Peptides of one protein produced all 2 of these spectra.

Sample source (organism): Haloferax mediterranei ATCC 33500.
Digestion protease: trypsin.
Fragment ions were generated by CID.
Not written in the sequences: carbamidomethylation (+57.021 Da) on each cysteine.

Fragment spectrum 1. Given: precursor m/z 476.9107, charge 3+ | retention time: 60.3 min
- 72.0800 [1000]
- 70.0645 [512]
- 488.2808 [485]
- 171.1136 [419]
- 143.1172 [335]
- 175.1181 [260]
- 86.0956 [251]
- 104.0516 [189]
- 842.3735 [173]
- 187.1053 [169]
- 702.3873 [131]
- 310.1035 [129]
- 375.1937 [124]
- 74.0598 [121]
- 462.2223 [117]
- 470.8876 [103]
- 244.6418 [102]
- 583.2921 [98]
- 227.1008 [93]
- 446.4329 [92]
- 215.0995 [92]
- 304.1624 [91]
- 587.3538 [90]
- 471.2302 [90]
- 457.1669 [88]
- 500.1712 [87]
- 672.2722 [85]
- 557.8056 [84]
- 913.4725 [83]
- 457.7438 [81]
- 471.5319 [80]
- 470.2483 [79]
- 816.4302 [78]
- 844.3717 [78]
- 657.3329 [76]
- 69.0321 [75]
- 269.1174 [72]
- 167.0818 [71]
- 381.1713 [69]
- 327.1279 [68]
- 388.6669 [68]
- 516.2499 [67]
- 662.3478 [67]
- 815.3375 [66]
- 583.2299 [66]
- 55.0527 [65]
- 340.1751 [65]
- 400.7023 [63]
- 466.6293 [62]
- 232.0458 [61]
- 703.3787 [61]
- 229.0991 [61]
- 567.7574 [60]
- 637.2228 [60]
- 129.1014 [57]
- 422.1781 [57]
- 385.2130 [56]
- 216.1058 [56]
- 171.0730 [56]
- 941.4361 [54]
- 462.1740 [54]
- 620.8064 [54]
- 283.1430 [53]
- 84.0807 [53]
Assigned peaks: 70.0645 (immonium P), 72.0800 (immonium V), 86.0956 (immonium L/I), 104.0516 (immonium M), 143.1172 (a2), 171.1136 (b2), 175.1181 (y1), 229.0991 (int. MP), 244.6418 (y4^2), 304.1624 (y2), 327.1279 (int. PND), 375.1937 (y3), 385.2130 (b4), 471.2302 (precursor-NH3^3), 488.2808 (y4), 516.2499 (b5), 587.3538 (y5), 620.8064 (y11-H2O^2), 702.3873 (y6), 816.4302 (y7), 842.3735 (b8), 913.4725 (y8), 941.4361 (b9)
Best match: AVVDMPNDVIAER
ID confidence: 99%

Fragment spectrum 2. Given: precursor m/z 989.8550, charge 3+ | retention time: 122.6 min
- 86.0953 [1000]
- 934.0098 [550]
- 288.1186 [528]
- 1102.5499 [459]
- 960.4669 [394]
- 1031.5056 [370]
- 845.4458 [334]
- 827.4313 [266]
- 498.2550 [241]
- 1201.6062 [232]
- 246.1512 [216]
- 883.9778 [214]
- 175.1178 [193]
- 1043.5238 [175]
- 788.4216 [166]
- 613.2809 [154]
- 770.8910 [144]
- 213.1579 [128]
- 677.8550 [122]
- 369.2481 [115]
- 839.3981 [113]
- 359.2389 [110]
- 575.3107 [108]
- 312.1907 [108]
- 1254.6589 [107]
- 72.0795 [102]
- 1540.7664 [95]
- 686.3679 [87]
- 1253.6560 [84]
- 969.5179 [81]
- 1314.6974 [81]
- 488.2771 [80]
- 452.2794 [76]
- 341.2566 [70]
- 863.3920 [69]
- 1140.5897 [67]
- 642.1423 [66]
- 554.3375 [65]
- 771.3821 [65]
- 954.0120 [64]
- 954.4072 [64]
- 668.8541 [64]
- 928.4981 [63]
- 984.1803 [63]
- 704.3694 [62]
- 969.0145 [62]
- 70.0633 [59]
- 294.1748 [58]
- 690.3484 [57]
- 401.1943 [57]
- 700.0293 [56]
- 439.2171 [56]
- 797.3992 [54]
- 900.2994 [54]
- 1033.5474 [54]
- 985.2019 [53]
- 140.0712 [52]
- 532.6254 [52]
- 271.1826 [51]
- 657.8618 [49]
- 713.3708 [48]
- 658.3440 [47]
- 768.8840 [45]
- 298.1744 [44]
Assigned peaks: 70.0633 (immonium P), 72.0795 (immonium V), 86.0953 (immonium L/I), 175.1178 (y1), 213.1579 (b2), 246.1512 (y2), 288.1186 (int. TAD), 312.1907 (int. PIT), 359.2389 (y3), 369.2481 (b4), 452.2794 (b5-H2O), 488.2771 (y4), 498.2550 (int. PITAD), 575.3107 (y5), 657.8618 (y13^2), 686.3679 (b7), 771.3821 (y7-NH3), 788.4216 (y7), 797.3992 (b8-H2O), 827.4313 (y8-H2O), 845.4458 (y8), 928.4981 (b9), 954.0120 (y19-H2O^2), 960.4669 (y9), 984.1803 (precursor-NH3^3), 1031.5056 (y10), 1043.5238 (b10), 1102.5499 (y11), 1140.5897 (b11), 1201.6062 (y12), 1253.6560 (b12), 1254.6589 (b12 13C), 1314.6974 (y13), 1540.7664 (b15)
Best match: IVGVTTDELDPITADIIVAADGVNSELAR
ID confidence: 99%

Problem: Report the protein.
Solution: Flavin-dependent dehydrogenase (ydiS, I3R859).

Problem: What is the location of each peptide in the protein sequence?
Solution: IVGVTTDELDPITADIIVAADGVNSELAR (149-177), AVVDMPNDVIAER (196-208).

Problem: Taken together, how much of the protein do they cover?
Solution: Covered residues: 42/554 (8%).